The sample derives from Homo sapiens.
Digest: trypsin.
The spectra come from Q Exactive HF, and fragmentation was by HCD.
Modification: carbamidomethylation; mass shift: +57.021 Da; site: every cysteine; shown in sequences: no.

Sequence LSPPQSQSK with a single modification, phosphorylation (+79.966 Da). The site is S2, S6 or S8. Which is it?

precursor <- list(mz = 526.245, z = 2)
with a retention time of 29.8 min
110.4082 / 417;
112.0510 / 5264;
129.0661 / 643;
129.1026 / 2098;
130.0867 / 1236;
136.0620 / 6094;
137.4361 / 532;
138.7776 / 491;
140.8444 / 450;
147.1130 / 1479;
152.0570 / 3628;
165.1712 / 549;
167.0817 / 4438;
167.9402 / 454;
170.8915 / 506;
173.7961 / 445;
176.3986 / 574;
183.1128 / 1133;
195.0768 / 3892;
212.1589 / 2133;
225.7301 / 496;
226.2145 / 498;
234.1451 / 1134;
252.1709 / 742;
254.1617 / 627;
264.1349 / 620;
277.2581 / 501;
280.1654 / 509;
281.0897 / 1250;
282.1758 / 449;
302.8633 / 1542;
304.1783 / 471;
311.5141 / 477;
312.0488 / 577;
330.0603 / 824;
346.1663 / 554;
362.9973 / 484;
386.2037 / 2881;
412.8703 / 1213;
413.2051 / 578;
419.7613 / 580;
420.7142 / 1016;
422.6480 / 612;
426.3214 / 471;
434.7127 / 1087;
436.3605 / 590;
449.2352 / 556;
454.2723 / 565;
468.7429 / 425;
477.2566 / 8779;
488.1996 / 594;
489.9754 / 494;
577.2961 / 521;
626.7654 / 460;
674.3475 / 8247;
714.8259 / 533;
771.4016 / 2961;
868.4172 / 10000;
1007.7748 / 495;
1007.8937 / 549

The modification sits at S2, so the peptide is LS[Phospho]PPQSQSK. With the modification on S2 there is a fit to y7^2+ at 386.2037, y6 at 674.3475 and y7 at 771.4016; with it on S6 there is not. The site that agrees with y7^2+ at 386.2037, y6 at 674.3475 and y7 at 771.4016 is S2 and not S8.

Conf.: firm
Interpreted peaks: y1-H2O = 129.1026, y1-NH3 = 130.0867, y1 = 147.1130, b2-H3PO4 = 183.1128, y2 = 234.1451, b3-H3PO4 = 280.1654, b2 = 281.0897, y7^2+ = 386.2037, y8-H3PO4^2+ = 420.7142, y4 = 449.2352, p-H3PO4^2+ = 477.2566, y5 = 577.2961, y6 = 674.3475, y7 = 771.4016